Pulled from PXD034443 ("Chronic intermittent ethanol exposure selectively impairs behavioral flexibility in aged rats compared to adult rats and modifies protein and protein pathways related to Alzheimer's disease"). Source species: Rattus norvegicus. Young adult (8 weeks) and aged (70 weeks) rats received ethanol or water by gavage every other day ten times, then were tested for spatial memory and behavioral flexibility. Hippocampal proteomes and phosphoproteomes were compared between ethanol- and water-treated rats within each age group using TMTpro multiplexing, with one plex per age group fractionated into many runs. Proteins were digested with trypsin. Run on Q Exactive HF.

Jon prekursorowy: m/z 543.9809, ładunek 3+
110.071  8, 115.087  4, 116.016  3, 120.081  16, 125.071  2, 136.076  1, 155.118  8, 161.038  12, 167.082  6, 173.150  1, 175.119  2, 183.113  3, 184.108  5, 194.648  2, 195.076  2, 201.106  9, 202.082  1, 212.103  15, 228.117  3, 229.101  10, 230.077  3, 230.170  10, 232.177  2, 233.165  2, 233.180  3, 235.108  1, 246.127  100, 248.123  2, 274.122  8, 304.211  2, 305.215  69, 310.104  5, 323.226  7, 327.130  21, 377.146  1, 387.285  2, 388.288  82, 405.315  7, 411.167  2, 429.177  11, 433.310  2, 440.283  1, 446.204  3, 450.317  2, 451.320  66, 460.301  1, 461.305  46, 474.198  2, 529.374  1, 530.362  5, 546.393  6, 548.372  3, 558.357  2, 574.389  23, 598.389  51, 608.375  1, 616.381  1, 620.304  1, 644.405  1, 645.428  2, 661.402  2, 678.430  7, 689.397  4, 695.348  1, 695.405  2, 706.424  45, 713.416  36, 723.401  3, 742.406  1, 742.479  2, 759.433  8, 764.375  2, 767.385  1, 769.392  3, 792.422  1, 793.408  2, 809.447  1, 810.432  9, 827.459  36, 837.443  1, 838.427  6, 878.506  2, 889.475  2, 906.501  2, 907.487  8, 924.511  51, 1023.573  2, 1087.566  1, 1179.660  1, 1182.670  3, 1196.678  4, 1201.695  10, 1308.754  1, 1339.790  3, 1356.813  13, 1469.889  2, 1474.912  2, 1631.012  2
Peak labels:
* 120.081 = imm. F
* 184.108 = int(PN-CO)
* 202.082 = int(ND-CO)
* 212.103 = int(PN)
* 230.077 = int(ND)
* 246.127 = a2
* 274.122 = b2
* 305.215 = tag ion
* 327.130 = int(PND)
* 377.146 = int(NDF)
* 433.310 = y1-H2O
* 451.320 = y1
* 474.198 = int(PNDF)
* 530.362 = int(K[+304.2071]P)
* 546.393 = int(IK[+304.2071])
* 598.389 = y2
* 644.405 = int(K[+304.2071]PN)
* 678.430 = a3
* 689.397 = b3-NH3
* 695.405 = y3-H2O
* 706.424 = b3
* 713.416 = y3
* 759.433 = int(K[+304.2071]PND)
* 809.447 = y4-H2O
* 810.432 = y4-NH3
* 827.459 = y4
* 906.501 = y5-H2O
* 907.487 = y5-NH3
* 924.511 = y5
* 1339.790 = y6-NH3
* 1356.813 = y6
* 1469.889 = y7
Suggested sequence: C[+57.0215]IK[+304.2071]PNDFK[+304.2071], 0.99
Modified residues: carbamidomethylation on C1, a TMTpro tag on K3 and a TMTpro tag on K8
Elemental formula: C61[13C]14H122N14[15N]4O19S
Calculated mass: 1628.9205 Da
Intensity explained: 63%
Protein: Unconventional myosin-Va (Myo5a, Q9QYF3)
Protein's organism: Rattus norvegicus
Residues whose order the peaks leave open: none